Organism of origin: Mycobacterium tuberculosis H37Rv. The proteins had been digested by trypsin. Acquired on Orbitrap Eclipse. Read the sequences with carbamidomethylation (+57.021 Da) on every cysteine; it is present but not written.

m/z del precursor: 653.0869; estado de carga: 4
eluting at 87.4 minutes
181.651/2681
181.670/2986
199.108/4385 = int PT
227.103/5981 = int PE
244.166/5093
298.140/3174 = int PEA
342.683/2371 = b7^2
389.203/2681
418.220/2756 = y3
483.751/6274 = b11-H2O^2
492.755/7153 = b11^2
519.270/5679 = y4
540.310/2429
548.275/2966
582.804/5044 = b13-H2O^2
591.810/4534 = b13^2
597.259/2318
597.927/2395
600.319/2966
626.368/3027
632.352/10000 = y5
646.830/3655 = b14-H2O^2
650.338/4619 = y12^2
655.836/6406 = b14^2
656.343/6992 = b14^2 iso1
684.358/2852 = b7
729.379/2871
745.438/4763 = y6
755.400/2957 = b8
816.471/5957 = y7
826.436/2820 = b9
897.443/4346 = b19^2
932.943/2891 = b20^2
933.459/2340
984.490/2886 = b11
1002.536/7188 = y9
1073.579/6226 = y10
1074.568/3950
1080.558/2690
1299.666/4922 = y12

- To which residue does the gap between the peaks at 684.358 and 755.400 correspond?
  gap=71.042; residue=alanine (A); residue mass=71.037

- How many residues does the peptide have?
  26 residues long.

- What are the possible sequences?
  HAAGPHIAATGPTQPEAGEAILTGWR [firm, 99%]